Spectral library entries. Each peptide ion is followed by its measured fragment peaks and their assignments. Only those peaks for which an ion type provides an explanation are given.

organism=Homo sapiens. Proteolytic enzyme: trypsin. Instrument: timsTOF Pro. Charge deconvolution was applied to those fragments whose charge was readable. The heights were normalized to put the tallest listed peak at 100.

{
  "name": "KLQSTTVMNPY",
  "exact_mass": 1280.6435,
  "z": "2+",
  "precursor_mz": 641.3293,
  "mz": [1003.53, 279.13, 758.44, 889.48, 659.37, 986.50, 740.43, 393.18, 730.45, 457.28, 985.52, 871.47, 558.33, 1100.57, 370.24, 376.15, 861.49, 375.16, 345.16, 541.30, 246.09, 321.18, 446.20],
  "intensity": [100, 69, 64, 59, 24, 24, 20, 15, 11, 9, 9, 9, 8, 3, 3, 3, 3, 2, 2, 2, 2, 2, 1],
  "annotation": ["b9", "y2", "b7", "b8", "b6", "b9-NH3", "b7-H2O", "y3", "a7", "b4", "b9-H2O", "b8-H2O", "b5", "b10", "b3", "y3-NH3", "a8", "y3-H2O", "int. VMN", "b5-NH3", "int. MN", "b6-H2O(2+)", "int. TVMN"]
}
Chance of being right: 99%

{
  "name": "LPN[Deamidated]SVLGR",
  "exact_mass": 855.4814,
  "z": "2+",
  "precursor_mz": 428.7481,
  "mz": [646.35, 743.40, 531.33, 345.23, 300.12, 444.29, 363.20, 282.11, 629.33, 413.20, 419.74, 326.17, 628.35],
  "intensity": [100, 49, 38, 12, 9, 7, 6, 4, 3, 3, 3, 3, 2],
  "annotation": ["y6", "y7", "y5", "y3", "int. PN[Deamidated]S", "y4", "y7-H2O(2+)", "int. PN[Deamidated]S-H2O", "y6-NH3", "b4", "precursor-H2O(2+)", "b3", "y6-H2O"]
}
Chance of being right: 99%

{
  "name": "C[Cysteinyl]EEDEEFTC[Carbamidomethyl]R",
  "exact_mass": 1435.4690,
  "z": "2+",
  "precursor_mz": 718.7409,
  "mz": [1436.48, 956.38, 583.26, 1085.42, 712.31, 436.20, 841.35, 481.10, 596.13, 335.15, 854.22, 707.16, 694.30, 1214.47, 709.74, 823.35, 607.74, 725.18, 836.21, 324.07, 1067.42, 374.12, 1001.30],
  "intensity": [100, 57, 56, 56, 45, 38, 26, 22, 17, 13, 11, 9, 8, 8, 6, 5, 5, 5, 5, 3, 3, 3, 1],
  "annotation": ["precursor", "y7", "y4", "y8", "y5", "y3", "y6", "b3", "b4", "y2", "b6", "b5-H2O", "y5-H2O", "y9", "precursor-H2O(2+)", "y6-H2O", "y9(2+)", "b5", "b6-H2O", "a2", "y8-H2O", "int. EED", "b7"]
}
Chance of being right: 90%

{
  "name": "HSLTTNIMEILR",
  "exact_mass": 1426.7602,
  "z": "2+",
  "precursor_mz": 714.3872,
  "mz": [1427.77, 1203.68, 1290.71, 1090.60, 989.55, 661.37, 971.53, 888.50, 401.29, 338.18, 654.32, 384.26, 439.23, 225.10, 767.40, 522.27, 310.19, 1027.48, 637.29, 645.86, 320.17, 637.34, 636.30, 1140.57, 602.35, 881.43, 540.28],
  "intensity": [100, 23, 19, 19, 15, 8, 7, 5, 5, 5, 5, 4, 4, 4, 3, 3, 3, 3, 2, 2, 2, 2, 2, 2, 2, 1, 1],
  "annotation": ["precursor", "y10", "y11", "y9", "y8", "y5", "y8-H2O", "y7", "y3", "b3", "b6", "y3-NH3", "b4", "b2", "b7", "b5-H2O", "a3", "b9", "b6-NH3", "y11(2+)", "b3-H2O", "y11-NH3(2+)", "b6-H2O", "b10", "y10(2+)", "b8-NH3", "b5"]
}
Chance of being right: 99%